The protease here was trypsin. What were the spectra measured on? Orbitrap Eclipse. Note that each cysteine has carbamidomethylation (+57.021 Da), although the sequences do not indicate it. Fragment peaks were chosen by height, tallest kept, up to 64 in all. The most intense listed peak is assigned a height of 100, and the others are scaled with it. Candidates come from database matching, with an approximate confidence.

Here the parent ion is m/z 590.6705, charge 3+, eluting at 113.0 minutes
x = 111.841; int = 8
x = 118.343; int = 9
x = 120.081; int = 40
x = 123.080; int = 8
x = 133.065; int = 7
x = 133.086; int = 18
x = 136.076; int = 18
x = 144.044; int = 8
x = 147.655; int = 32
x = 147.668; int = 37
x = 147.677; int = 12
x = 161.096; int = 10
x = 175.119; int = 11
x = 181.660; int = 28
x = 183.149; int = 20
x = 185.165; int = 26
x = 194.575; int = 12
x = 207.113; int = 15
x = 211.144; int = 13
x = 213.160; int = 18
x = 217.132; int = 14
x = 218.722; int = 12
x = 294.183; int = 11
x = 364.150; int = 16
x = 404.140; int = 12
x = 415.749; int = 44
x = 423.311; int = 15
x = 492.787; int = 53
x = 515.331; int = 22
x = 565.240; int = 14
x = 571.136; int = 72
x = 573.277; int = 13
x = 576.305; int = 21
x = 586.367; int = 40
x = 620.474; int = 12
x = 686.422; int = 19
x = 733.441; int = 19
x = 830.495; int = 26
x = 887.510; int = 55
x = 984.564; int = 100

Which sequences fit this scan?
1) IVSFEPLPGPFAVLQR (prob. 0.99)

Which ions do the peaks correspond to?
175.119 (y1), 515.331 (y4), 586.367 (y5), 733.441 (y6), 830.495 (y7), 415.749 (y7++), 887.510 (y8), 984.564 (y9), 492.787 (y9++), 213.160 (b2), 576.305 (b5), 185.165 (a2), 183.149 (int(PL-CO)), 211.144 (int(PL)), 364.150 (int(SFE)), 120.081 (F immonium)

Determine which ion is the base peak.
The ion at m/z 984.564 is y9, corresponding to the last 9 residues (PGPFAVLQR), charge 1+.

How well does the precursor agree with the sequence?
Theory gives m/z 590.6698; the error is then +1.2 ppm.

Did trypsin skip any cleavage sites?
No.